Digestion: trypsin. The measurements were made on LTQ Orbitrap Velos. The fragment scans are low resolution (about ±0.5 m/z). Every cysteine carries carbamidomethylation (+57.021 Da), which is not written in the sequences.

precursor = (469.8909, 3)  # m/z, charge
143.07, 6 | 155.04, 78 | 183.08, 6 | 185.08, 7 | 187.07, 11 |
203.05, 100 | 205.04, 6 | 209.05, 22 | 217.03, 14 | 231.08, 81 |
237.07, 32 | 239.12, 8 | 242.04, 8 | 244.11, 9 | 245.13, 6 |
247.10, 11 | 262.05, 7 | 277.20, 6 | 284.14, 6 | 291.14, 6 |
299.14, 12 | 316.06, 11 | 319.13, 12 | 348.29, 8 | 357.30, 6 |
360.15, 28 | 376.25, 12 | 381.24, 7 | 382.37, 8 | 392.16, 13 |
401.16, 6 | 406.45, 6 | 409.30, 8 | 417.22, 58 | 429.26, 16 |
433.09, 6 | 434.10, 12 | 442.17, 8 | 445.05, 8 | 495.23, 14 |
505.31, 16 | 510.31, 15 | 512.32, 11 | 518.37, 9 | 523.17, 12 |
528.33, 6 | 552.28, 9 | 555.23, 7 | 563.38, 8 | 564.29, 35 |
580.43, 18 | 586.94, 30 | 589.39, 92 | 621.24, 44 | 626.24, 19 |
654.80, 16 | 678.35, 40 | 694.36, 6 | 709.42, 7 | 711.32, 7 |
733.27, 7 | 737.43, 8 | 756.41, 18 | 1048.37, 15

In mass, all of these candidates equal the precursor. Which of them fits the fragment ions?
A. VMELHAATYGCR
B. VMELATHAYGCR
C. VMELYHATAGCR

Selected: B, VMELATHAYGCR. For the b and y ions, the match counts are 8 for A, 10 for B and 7 for C.

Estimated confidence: 99%
Interpreted peaks:
392.16 y3
555.23 y4
626.24 y5
382.37 y6^2+
1048.37 y9
589.39 y10^2+
654.80 y11^2+
231.08 b2
360.15 b3
237.07 b4^2+
580.43 y10-18^2+
528.33 b10-18^2+
203.05 a2